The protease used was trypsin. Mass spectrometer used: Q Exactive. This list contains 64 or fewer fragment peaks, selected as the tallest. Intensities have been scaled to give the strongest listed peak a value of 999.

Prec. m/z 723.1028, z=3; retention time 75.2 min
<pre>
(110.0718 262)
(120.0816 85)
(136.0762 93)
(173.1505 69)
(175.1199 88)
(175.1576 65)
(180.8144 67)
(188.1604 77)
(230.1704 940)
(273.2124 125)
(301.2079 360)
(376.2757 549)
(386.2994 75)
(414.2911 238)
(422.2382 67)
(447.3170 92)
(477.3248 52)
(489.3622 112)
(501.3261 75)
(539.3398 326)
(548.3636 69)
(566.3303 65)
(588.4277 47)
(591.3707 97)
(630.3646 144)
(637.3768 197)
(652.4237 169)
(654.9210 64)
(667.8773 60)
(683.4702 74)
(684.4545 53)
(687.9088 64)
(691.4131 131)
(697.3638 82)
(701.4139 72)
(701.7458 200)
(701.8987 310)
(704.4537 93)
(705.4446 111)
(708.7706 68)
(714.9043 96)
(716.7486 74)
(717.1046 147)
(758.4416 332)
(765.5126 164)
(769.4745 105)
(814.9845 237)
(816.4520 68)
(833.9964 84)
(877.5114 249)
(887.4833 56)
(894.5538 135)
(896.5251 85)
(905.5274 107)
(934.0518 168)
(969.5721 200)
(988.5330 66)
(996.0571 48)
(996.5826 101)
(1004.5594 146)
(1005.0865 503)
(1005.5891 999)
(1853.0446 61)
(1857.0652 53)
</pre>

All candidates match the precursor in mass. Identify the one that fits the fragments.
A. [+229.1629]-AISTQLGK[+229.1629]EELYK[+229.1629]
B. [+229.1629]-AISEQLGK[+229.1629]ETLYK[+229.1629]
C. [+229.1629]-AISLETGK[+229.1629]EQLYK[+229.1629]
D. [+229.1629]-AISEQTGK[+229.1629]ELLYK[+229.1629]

D - [+229.1629]-AISEQTGK[+229.1629]ELLYK[+229.1629].

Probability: 99%
Explained peaks: {"Imm-Y": 136.0762, "intact tag": 230.1704, "a1": 273.2124, "b1": 301.2079, "y1": 376.2757, "a2": 386.2994, "b2": 414.2911, "b3": 501.3261, "y2": 539.3398, "b4": 630.3646, "b8^2+": 637.3768, "y3": 652.4237, "y7^2+": 654.9210, "b9^2+": 701.8987, "y8^2+": 705.4446, "precursor-H2O^3+": 717.1046, "b10^2+": 758.4416, "y4": 765.5126, "y9^2+": 769.4745, "b11^2+": 814.9845, "y10^2+": 833.9964, "y11^2+": 877.5114, "y5": 894.5538, "b12^2+": 896.5251, "y12^2+": 934.0518}